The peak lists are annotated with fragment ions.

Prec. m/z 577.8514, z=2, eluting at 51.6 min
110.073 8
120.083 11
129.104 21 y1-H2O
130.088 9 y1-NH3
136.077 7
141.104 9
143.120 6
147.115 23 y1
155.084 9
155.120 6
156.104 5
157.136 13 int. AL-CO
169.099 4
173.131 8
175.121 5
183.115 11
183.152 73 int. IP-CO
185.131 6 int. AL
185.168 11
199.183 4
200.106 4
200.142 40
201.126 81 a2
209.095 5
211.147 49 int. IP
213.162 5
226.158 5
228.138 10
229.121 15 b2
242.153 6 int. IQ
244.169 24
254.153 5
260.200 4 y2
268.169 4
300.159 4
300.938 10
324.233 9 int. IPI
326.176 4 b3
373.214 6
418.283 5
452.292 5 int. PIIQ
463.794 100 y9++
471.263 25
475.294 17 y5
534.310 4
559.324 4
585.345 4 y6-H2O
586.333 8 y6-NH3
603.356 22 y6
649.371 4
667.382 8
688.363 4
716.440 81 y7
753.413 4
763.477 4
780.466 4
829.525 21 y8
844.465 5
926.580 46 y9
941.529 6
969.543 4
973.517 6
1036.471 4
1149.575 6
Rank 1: DIPIIQGSALK, firm
Mods: none; Calculated monoisotopic mass: 1153.6707 Da; Explained intensity: 66%; Bonds covered: 7 of 10; Source protein: Elongation factor Tu (tuf, A0A1D2KGU1); Species: Brochothrix thermosphacta; Cleavage: one end was not made by the enzyme; Order not shown by the fragments: D1-I2, G7-A9

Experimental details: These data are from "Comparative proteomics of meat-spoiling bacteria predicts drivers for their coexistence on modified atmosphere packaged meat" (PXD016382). Experimental condition: material: bacterial cells; medium: meat simulation medium; time: exponential growth phase. The digest was prepared with trypsin. Tandem mass spectra were obtained on Q Exactive HF-X by means of HCD fragmentation.